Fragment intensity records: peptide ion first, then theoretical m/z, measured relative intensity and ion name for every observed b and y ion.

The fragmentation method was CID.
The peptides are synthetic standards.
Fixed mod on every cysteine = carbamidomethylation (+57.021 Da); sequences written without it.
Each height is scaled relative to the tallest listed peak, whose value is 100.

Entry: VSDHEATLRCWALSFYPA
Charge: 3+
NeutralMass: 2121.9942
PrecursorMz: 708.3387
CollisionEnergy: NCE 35
data:
  - mz: 220.10
    intensity: 1
    ion: "b4++"
  - mz: 302.13
    intensity: 1
    ion: "b3+"
  - mz: 320.14
    intensity: 1
    ion: "b6++"
  - mz: 350.17
    intensity: 2
    ion: "y3+"
  - mz: 427.21
    intensity: 1
    ion: "b8++"
  - mz: 439.19
    intensity: 1
    ion: "b4+"
  - mz: 497.24
    intensity: 1
    ion: "y4+"
  - mz: 505.26
    intensity: 1
    ion: "b9++"
  - mz: 568.24
    intensity: 1
    ion: "b5+"
  - mz: 584.27
    intensity: 1
    ion: "y5+"
  - mz: 635.81
    intensity: 2
    ion: "y10++"
  - mz: 692.35
    intensity: 1
    ion: "y11++"
  - mz: 697.36
    intensity: 1
    ion: "y6+"
  - mz: 713.83
    intensity: 1
    ion: "b12++"
  - mz: 740.32
    intensity: 1
    ion: "b7+"
  - mz: 742.87
    intensity: 1
    ion: "y12++"
  - mz: 768.39
    intensity: 1
    ion: "y7+"
  - mz: 770.37
    intensity: 5
    ion: "b13++"
  - mz: 778.39
    intensity: 1
    ion: "y13++"
  - mz: 813.89
    intensity: 1
    ion: "b14++"
  - mz: 853.41
    intensity: 1
    ion: "b8+"
  - mz: 887.42
    intensity: 8
    ion: "b15++"
  - mz: 911.44
    intensity: 1
    ion: "y15++"
  - mz: 968.95
    intensity: 100
    ion: "y16++"
  - mz: 1009.51
    intensity: 1
    ion: "b9+"
  - mz: 1012.47
    intensity: 1
    ion: "y17++"
  - mz: 1017.48
    intensity: 1
    ion: "b17++"
  - mz: 1114.50
    intensity: 1
    ion: "y9+"
  - mz: 1169.54
    intensity: 1
    ion: "b10+"
  - mz: 1270.60
    intensity: 1
    ion: "y10+"
  - mz: 1355.62
    intensity: 1
    ion: "b11+"
  - mz: 1426.65
    intensity: 1
    ion: "b12+"
  - mz: 1539.74
    intensity: 1
    ion: "b13+"
  - mz: 1684.82
    intensity: 1
    ion: "y14+"

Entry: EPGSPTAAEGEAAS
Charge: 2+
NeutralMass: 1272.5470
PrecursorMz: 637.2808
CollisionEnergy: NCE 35
data:
  - mz: 227.10
    intensity: 2
    ion: "b2+"
  - mz: 248.12
    intensity: 11
    ion: "y3+"
  - mz: 284.12
    intensity: 6
    ion: "b3+"
  - mz: 371.16
    intensity: 10
    ion: "b4+"
  - mz: 377.17
    intensity: 3
    ion: "y4+"
  - mz: 434.19
    intensity: 25
    ion: "y5+"
  - mz: 468.21
    intensity: 3
    ion: "b5+"
  - mz: 563.23
    intensity: 67
    ion: "y6+"
  - mz: 569.26
    intensity: 11
    ion: "b6+"
  - mz: 640.29
    intensity: 1
    ion: "b7+"
  - mz: 705.30
    intensity: 20
    ion: "y8+"
  - mz: 711.33
    intensity: 51
    ion: "b8+"
  - mz: 806.35
    intensity: 13
    ion: "y9+"
  - mz: 840.37
    intensity: 51
    ion: "b9+"
  - mz: 897.39
    intensity: 9
    ion: "b10+"
  - mz: 903.41
    intensity: 72
    ion: "y10+"
  - mz: 990.44
    intensity: 8
    ion: "y11+"
  - mz: 1026.44
    intensity: 76
    ion: "b11+"
  - mz: 1047.46
    intensity: 4
    ion: "y12+"
  - mz: 1097.47
    intensity: 100
    ion: "b12+"
  - mz: 1144.51
    intensity: 1
    ion: "y13+"
  - mz: 1168.51
    intensity: 9
    ion: "b13+"

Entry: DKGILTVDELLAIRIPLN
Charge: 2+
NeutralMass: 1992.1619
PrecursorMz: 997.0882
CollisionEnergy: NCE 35
data:
  - mz: 301.15
    intensity: 1
    ion: "b3+"
  - mz: 343.20
    intensity: 18
    ion: "y3+"
  - mz: 414.23
    intensity: 5
    ion: "b4+"
  - mz: 456.28
    intensity: 15
    ion: "y4+"
  - mz: 486.26
    intensity: 1
    ion: "b9++"
  - mz: 527.32
    intensity: 11
    ion: "b5+"
  - mz: 576.36
    intensity: 1
    ion: "y10++"
  - mz: 599.34
    intensity: 2
    ion: "b11++"
  - mz: 612.38
    intensity: 100
    ion: "y5+"
  - mz: 628.37
    intensity: 6
    ion: "b6+"
  - mz: 633.87
    intensity: 1
    ion: "y11++"
  - mz: 683.41
    intensity: 2
    ion: "y12++"
  - mz: 691.40
    intensity: 2
    ion: "b13++"
  - mz: 725.47
    intensity: 41
    ion: "y6+"
  - mz: 727.43
    intensity: 20
    ion: "b7+"
  - mz: 733.93
    intensity: 1
    ion: "y13++"
  - mz: 769.45
    intensity: 29
    ion: "b14++"
  - mz: 790.47
    intensity: 1
    ion: "y14++"
  - mz: 796.50
    intensity: 70
    ion: "y7+"
  - mz: 825.99
    intensity: 22
    ion: "b15++"
  - mz: 842.46
    intensity: 27
    ion: "b8+"
  - mz: 874.52
    intensity: 18
    ion: "b16++"
  - mz: 875.53
    intensity: 7
    ion: "y16++"
  - mz: 909.59
    intensity: 35
    ion: "y8+"
  - mz: 931.06
    intensity: 60
    ion: "b17++"
  - mz: 939.57
    intensity: 41
    ion: "y17++"
  - mz: 971.50
    intensity: 10
    ion: "b9+"
  - mz: 1022.67
    intensity: 16
    ion: "y9+"
  - mz: 1084.59
    intensity: 21
    ion: "b10+"
  - mz: 1151.71
    intensity: 30
    ion: "y10+"
  - mz: 1197.67
    intensity: 38
    ion: "b11+"
  - mz: 1266.74
    intensity: 42
    ion: "y11+"
  - mz: 1268.71
    intensity: 40
    ion: "b12+"
  - mz: 1365.81
    intensity: 23
    ion: "y12+"
  - mz: 1381.79
    intensity: 73
    ion: "b13+"
  - mz: 1466.86
    intensity: 29
    ion: "y13+"
  - mz: 1537.89
    intensity: 23
    ion: "b14+"
  - mz: 1579.94
    intensity: 18
    ion: "y14+"
  - mz: 1650.98
    intensity: 45
    ion: "b15+"
  - mz: 1693.03
    intensity: 1
    ion: "y15+"
  - mz: 1750.05
    intensity: 5
    ion: "y16+"

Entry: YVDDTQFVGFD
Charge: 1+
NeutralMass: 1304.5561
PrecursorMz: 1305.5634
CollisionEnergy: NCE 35
data:
  - mz: 493.19
    intensity: 5
    ion: "b4+"
  - mz: 584.27
    intensity: 7
    ion: "y5+"
  - mz: 594.24
    intensity: 6
    ion: "b5+"
  - mz: 712.33
    intensity: 5
    ion: "y6+"
  - mz: 722.30
    intensity: 12
    ion: "b6+"
  - mz: 869.37
    intensity: 34
    ion: "b7+"
  - mz: 968.44
    intensity: 100
    ion: "b8+"
  - mz: 1025.46
    intensity: 15
    ion: "b9+"
  - mz: 1172.53
    intensity: 66
    ion: "b10+"

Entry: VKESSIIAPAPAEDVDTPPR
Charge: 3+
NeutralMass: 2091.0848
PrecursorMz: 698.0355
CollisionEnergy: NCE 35
data:
  - mz: 228.17
    intensity: 3
    ion: "b2+"
  - mz: 266.14
    intensity: 6
    ion: "b5++"
  - mz: 272.17
    intensity: 7
    ion: "y2+"
  - mz: 293.15
    intensity: 3
    ion: "y5++"
  - mz: 357.21
    intensity: 5
    ion: "b3+"
  - mz: 369.22
    intensity: 30
    ion: "y3+"
  - mz: 379.23
    intensity: 9
    ion: "b7++"
  - mz: 400.20
    intensity: 8
    ion: "y7++"
  - mz: 444.25
    intensity: 12
    ion: "b4+"
  - mz: 463.27
    intensity: 9
    ion: "b9++"
  - mz: 470.27
    intensity: 33
    ion: "y4+"
  - mz: 498.79
    intensity: 31
    ion: "b10++"
  - mz: 500.24
    intensity: 11
    ion: "y9++"
  - mz: 531.28
    intensity: 12
    ion: "b5+"
  - mz: 547.32
    intensity: 7
    ion: "b11++"
  - mz: 548.77
    intensity: 83
    ion: "y10++"
  - mz: 584.29
    intensity: 39
    ion: "y11++"
  - mz: 585.30
    intensity: 57
    ion: "y5+"
  - mz: 632.81
    intensity: 75
    ion: "y12++"
  - mz: 644.36
    intensity: 67
    ion: "b6+"
  - mz: 647.36
    intensity: 17
    ion: "b13++"
  - mz: 668.33
    intensity: 100
    ion: "y13++"
  - mz: 684.37
    intensity: 36
    ion: "y6+"
  - mz: 724.87
    intensity: 12
    ion: "y14++"
  - mz: 754.40
    intensity: 22
    ion: "b15++"
  - mz: 757.45
    intensity: 45
    ion: "b7+"
  - mz: 781.41
    intensity: 12
    ion: "y15++"
  - mz: 799.39
    intensity: 14
    ion: "y7+"
  - mz: 811.92
    intensity: 14
    ion: "b16++"
  - mz: 824.93
    intensity: 14
    ion: "y16++"
  - mz: 828.48
    intensity: 52
    ion: "b8+"
  - mz: 862.44
    intensity: 30
    ion: "b17++"
  - mz: 868.45
    intensity: 18
    ion: "y17++"
  - mz: 910.97
    intensity: 18
    ion: "b18++"
  - mz: 925.54
    intensity: 20
    ion: "b9+"
  - mz: 928.44
    intensity: 17
    ion: "y8+"
  - mz: 932.97
    intensity: 19
    ion: "y18++"
  - mz: 959.49
    intensity: 7
    ion: "b19++"
  - mz: 996.57
    intensity: 58
    ion: "b10+"
  - mz: 999.47
    intensity: 5
    ion: "y9+"
  - mz: 1093.63
    intensity: 6
    ion: "b11+"
  - mz: 1096.53
    intensity: 27
    ion: "y10+"
  - mz: 1164.66
    intensity: 6
    ion: "b12+"
  - mz: 1167.56
    intensity: 10
    ion: "y11+"
  - mz: 1264.62
    intensity: 7
    ion: "y12+"
  - mz: 1293.70
    intensity: 1
    ion: "b13+"
  - mz: 1335.65
    intensity: 1
    ion: "y13+"
  - mz: 1408.73
    intensity: 1
    ion: "b14+"

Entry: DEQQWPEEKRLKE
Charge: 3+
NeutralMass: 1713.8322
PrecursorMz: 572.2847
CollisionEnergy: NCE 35
data:
  - mz: 195.12
    intensity: 1
    ion: "y3++"
  - mz: 245.08
    intensity: 15
    ion: "b2+"
  - mz: 273.17
    intensity: 1
    ion: "y4++"
  - mz: 276.16
    intensity: 1
    ion: "y2+"
  - mz: 337.22
    intensity: 7
    ion: "y5++"
  - mz: 373.14
    intensity: 8
    ion: "b3+"
  - mz: 389.24
    intensity: 1
    ion: "y3+"
  - mz: 401.74
    intensity: 5
    ion: "y6++"
  - mz: 466.26
    intensity: 3
    ion: "y7++"
  - mz: 501.19
    intensity: 11
    ion: "b4+"
  - mz: 514.79
    intensity: 87
    ion: "y8++"
  - mz: 545.34
    intensity: 6
    ion: "y4+"
  - mz: 607.83
    intensity: 53
    ion: "y9++"
  - mz: 663.81
    intensity: 18
    ion: "b10++"
  - mz: 671.86
    intensity: 65
    ion: "y10++"
  - mz: 673.44
    intensity: 2
    ion: "y5+"
  - mz: 687.27
    intensity: 10
    ion: "b5+"
  - mz: 720.35
    intensity: 1
    ion: "b11++"
  - mz: 735.89
    intensity: 100
    ion: "y11++"
  - mz: 784.40
    intensity: 20
    ion: "b12++"
  - mz: 800.41
    intensity: 1
    ion: "y12++"
  - mz: 802.48
    intensity: 1
    ion: "y6+"
  - mz: 913.37
    intensity: 1
    ion: "b7+"
  - mz: 931.52
    intensity: 1
    ion: "y7+"
  - mz: 1028.57
    intensity: 1
    ion: "y8+"
  - mz: 1042.41
    intensity: 1
    ion: "b8+"
  - mz: 1214.65
    intensity: 1
    ion: "y9+"

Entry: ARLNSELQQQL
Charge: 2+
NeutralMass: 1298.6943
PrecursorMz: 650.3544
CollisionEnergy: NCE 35
data:
  - mz: 228.15
    intensity: 3
    ion: "b2+"
  - mz: 260.16
    intensity: 8
    ion: "y2+"
  - mz: 336.18
    intensity: 1
    ion: "b6++"
  - mz: 341.23
    intensity: 2
    ion: "b3+"
  - mz: 388.22
    intensity: 9
    ion: "y3+"
  - mz: 392.72
    intensity: 1
    ion: "b7++"
  - mz: 455.27
    intensity: 8
    ion: "b4+"
  - mz: 456.75
    intensity: 3
    ion: "b8++"
  - mz: 516.28
    intensity: 12
    ion: "y4+"
  - mz: 520.78
    intensity: 19
    ion: "b9++"
  - mz: 542.30
    intensity: 4
    ion: "b5+"
  - mz: 584.81
    intensity: 100
    ion: "b10++"
  - mz: 629.36
    intensity: 10
    ion: "y5+"
  - mz: 671.35
    intensity: 18
    ion: "b6+"
  - mz: 758.40
    intensity: 2
    ion: "y6+"
  - mz: 784.43
    intensity: 31
    ion: "b7+"
  - mz: 845.44
    intensity: 4
    ion: "y7+"
  - mz: 912.49
    intensity: 46
    ion: "b8+"
  - mz: 959.48
    intensity: 1
    ion: "y8+"
  - mz: 1040.55
    intensity: 27
    ion: "b9+"
  - mz: 1072.56
    intensity: 5
    ion: "y9+"
  - mz: 1168.61
    intensity: 1
    ion: "b10+"

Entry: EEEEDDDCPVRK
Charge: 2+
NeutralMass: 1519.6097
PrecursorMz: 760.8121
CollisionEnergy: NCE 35
data:
  - mz: 259.09
    intensity: 6
    ion: "b2+"
  - mz: 303.21
    intensity: 9
    ion: "y2+"
  - mz: 387.70
    intensity: 1
    ion: "y6++"
  - mz: 388.14
    intensity: 4
    ion: "b3+"
  - mz: 402.28
    intensity: 1
    ion: "y3+"
  - mz: 445.21
    intensity: 7
    ion: "y7++"
  - mz: 499.34
    intensity: 38
    ion: "y4+"
  - mz: 502.73
    intensity: 4
    ion: "y8++"
  - mz: 517.18
    intensity: 1
    ion: "b4+"
  - mz: 567.25
    intensity: 11
    ion: "y9++"
  - mz: 631.77
    intensity: 33
    ion: "y10++"
  - mz: 632.20
    intensity: 33
    ion: "b5+"
  - mz: 659.37
    intensity: 100
    ion: "y5+"
  - mz: 687.76
    intensity: 7
    ion: "b11++"
  - mz: 696.29
    intensity: 14
    ion: "y11++"
  - mz: 747.23
    intensity: 9
    ion: "b6+"
  - mz: 774.39
    intensity: 34
    ion: "y6+"
  - mz: 862.26
    intensity: 19
    ion: "b7+"
  - mz: 889.42
    intensity: 28
    ion: "y7+"
  - mz: 1004.45
    intensity: 23
    ion: "y8+"
  - mz: 1022.29
    intensity: 3
    ion: "b8+"
  - mz: 1133.49
    intensity: 10
    ion: "y9+"
  - mz: 1218.41
    intensity: 2
    ion: "b10+"
  - mz: 1262.53
    intensity: 5
    ion: "y10+"
  - mz: 1374.51
    intensity: 10
    ion: "b11+"

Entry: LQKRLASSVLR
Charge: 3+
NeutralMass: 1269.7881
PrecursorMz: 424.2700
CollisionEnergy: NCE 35
data:
  - mz: 144.61
    intensity: 1
    ion: "y2++"
  - mz: 175.12
    intensity: 3
    ion: "y1+"
  - mz: 194.14
    intensity: 1
    ion: "y3++"
  - mz: 237.66
    intensity: 1
    ion: "y4++"
  - mz: 242.15
    intensity: 9
    ion: "b2+"
  - mz: 263.68
    intensity: 1
    ion: "b4++"
  - mz: 281.17
    intensity: 1
    ion: "y5++"
  - mz: 288.20
    intensity: 3
    ion: "y2+"
  - mz: 316.69
    intensity: 1
    ion: "y6++"
  - mz: 320.22
    intensity: 2
    ion: "b5++"
  - mz: 355.74
    intensity: 5
    ion: "b6++"
  - mz: 370.24
    intensity: 1
    ion: "b3+"
  - mz: 373.23
    intensity: 1
    ion: "y7++"
  - mz: 387.27
    intensity: 6
    ion: "y3+"
  - mz: 399.25
    intensity: 1
    ion: "b7++"
  - mz: 442.77
    intensity: 1
    ion: "b8++"
  - mz: 451.28
    intensity: 9
    ion: "y8++"
  - mz: 474.30
    intensity: 9
    ion: "y4+"
  - mz: 492.30
    intensity: 1
    ion: "b9++"
  - mz: 515.33
    intensity: 100
    ion: "y9++"
  - mz: 526.35
    intensity: 1
    ion: "b4+"
  - mz: 548.85
    intensity: 2
    ion: "b10++"
  - mz: 561.34
    intensity: 16
    ion: "y5+"
  - mz: 579.36
    intensity: 30
    ion: "y10++"
  - mz: 632.37
    intensity: 3
    ion: "y6+"
  - mz: 639.43
    intensity: 1
    ion: "b5+"
  - mz: 710.47
    intensity: 1
    ion: "b6+"
  - mz: 745.46
    intensity: 2
    ion: "y7+"
  - mz: 797.50
    intensity: 1
    ion: "b7+"
  - mz: 884.53
    intensity: 1
    ion: "b8+"
  - mz: 901.56
    intensity: 1
    ion: "y8+"
  - mz: 983.60
    intensity: 1
    ion: "b9+"

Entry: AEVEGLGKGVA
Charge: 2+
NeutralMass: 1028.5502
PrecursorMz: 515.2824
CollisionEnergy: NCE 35
data:
  - mz: 189.12
    intensity: 2
    ion: "y2+"
  - mz: 201.09
    intensity: 12
    ion: "b2+"
  - mz: 216.13
    intensity: 1
    ion: "y5++"
  - mz: 246.14
    intensity: 2
    ion: "y3+"
  - mz: 300.16
    intensity: 8
    ion: "b3+"
  - mz: 301.19
    intensity: 1
    ion: "y7++"
  - mz: 374.24
    intensity: 4
    ion: "y4+"
  - mz: 392.71
    intensity: 1
    ion: "b8++"
  - mz: 415.24
    intensity: 17
    ion: "y9++"
  - mz: 421.22
    intensity: 9
    ion: "b9++"
  - mz: 429.20
    intensity: 11
    ion: "b4+"
  - mz: 431.26
    intensity: 24
    ion: "y5+"
  - mz: 470.76
    intensity: 100
    ion: "b10++"
  - mz: 479.76
    intensity: 3
    ion: "y10++"
  - mz: 486.22
    intensity: 3
    ion: "b5+"
  - mz: 544.35
    intensity: 5
    ion: "y6+"
  - mz: 599.30
    intensity: 17
    ion: "b6+"
  - mz: 601.37
    intensity: 23
    ion: "y7+"
  - mz: 656.33
    intensity: 3
    ion: "b7+"
  - mz: 730.41
    intensity: 16
    ion: "y8+"
  - mz: 784.42
    intensity: 8
    ion: "b8+"
  - mz: 829.48
    intensity: 15
    ion: "y9+"
  - mz: 841.44
    intensity: 25
    ion: "b9+"
  - mz: 940.51
    intensity: 13
    ion: "b10+"
  - mz: 958.52
    intensity: 1
    ion: "y10+"

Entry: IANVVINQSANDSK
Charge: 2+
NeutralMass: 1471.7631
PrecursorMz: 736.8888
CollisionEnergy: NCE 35
data:
  - mz: 234.14
    intensity: 5
    ion: "y2+"
  - mz: 299.17
    intensity: 11
    ion: "b3+"
  - mz: 349.17
    intensity: 8
    ion: "y3+"
  - mz: 375.17
    intensity: 1
    ion: "y7++"
  - mz: 398.24
    intensity: 24
    ion: "b4+"
  - mz: 463.21
    intensity: 17
    ion: "y4+"
  - mz: 497.31
    intensity: 37
    ion: "b5+"
  - mz: 534.25
    intensity: 16
    ion: "y5+"
  - mz: 538.27
    intensity: 1
    ion: "y10++"
  - mz: 587.81
    intensity: 1
    ion: "y11++"
  - mz: 610.39
    intensity: 28
    ion: "b6+"
  - mz: 621.28
    intensity: 44
    ion: "y6+"
  - mz: 644.83
    intensity: 14
    ion: "y12++"
  - mz: 680.35
    intensity: 3
    ion: "y13++"
  - mz: 724.44
    intensity: 8
    ion: "b7+"
  - mz: 749.34
    intensity: 11
    ion: "y7+"
  - mz: 852.49
    intensity: 23
    ion: "b8+"
  - mz: 863.39
    intensity: 81
    ion: "y8+"
  - mz: 939.53
    intensity: 8
    ion: "b9+"
  - mz: 976.47
    intensity: 100
    ion: "y9+"
  - mz: 1010.56
    intensity: 9
    ion: "b10+"
  - mz: 1075.54
    intensity: 81
    ion: "y10+"
  - mz: 1124.61
    intensity: 8
    ion: "b11+"
  - mz: 1174.61
    intensity: 8
    ion: "y11+"
  - mz: 1239.63
    intensity: 11
    ion: "b12+"
  - mz: 1288.65
    intensity: 3
    ion: "y12+"
  - mz: 1326.66
    intensity: 4
    ion: "b13+"
  - mz: 1359.69
    intensity: 1
    ion: "y13+"